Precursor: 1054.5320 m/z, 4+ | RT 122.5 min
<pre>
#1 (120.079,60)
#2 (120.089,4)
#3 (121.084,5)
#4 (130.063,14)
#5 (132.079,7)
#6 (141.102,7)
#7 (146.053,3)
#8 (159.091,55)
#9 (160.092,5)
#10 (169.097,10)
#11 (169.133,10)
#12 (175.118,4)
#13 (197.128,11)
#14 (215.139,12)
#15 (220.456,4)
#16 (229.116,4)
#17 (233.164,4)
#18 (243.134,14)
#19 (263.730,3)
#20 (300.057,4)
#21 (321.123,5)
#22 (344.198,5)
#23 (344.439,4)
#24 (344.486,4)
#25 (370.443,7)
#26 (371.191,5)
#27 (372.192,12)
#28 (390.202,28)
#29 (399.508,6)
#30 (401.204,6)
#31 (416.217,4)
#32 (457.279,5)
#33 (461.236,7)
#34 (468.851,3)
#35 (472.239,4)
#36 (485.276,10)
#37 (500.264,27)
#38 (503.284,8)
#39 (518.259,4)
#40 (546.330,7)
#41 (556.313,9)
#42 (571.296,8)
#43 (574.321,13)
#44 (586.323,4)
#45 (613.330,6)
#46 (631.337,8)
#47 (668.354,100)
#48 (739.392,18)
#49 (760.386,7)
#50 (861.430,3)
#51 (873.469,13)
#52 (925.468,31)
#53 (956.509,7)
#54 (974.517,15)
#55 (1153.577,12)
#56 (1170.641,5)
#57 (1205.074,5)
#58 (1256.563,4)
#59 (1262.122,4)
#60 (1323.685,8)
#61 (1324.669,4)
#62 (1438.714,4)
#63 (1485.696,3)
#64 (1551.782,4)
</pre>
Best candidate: ELFLAGEITPVFFGTALGNFGVDHMLDGLVEWAPAPMPR
P(correct): 0.99
Alternative assignments: none found
Elemental formula: C197H292N46O53S2
Calculated mass: 4214.1009 Da
Bond coverage: 20 of 38
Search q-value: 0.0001
Assignments:
imm. F 120.079
imm. F 13C 121.084
AP-CO internal 141.102
imm. W 159.091
AP internal 169.097
PV-CO internal 169.133
y1 175.118
PV internal 197.128
a2 215.139
LD internal 229.116
b2 243.134
PVF internal 344.198
LAGE internal 371.191
b3-H2O 372.192
b3 390.202
GEIT internal 401.204
b4-H2O 485.276
y4 500.264
b4 503.284
a5 546.330
b5-H2O 556.313
y5 571.296
b5 574.321
b6-H2O 613.330
b6 631.337
y6 668.354
y7 739.392
b7 760.386
b8 873.469
y8 925.468
b9-H2O 956.509
b9 974.517
y10 1153.577
b11 1170.641
y22 2+ 1205.074
y12 1323.685
y13 1438.714
y14 1551.782

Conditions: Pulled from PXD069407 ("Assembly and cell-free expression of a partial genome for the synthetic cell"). Peptides were generated by digestion with trypsin. Spectrometer: Q Exactive.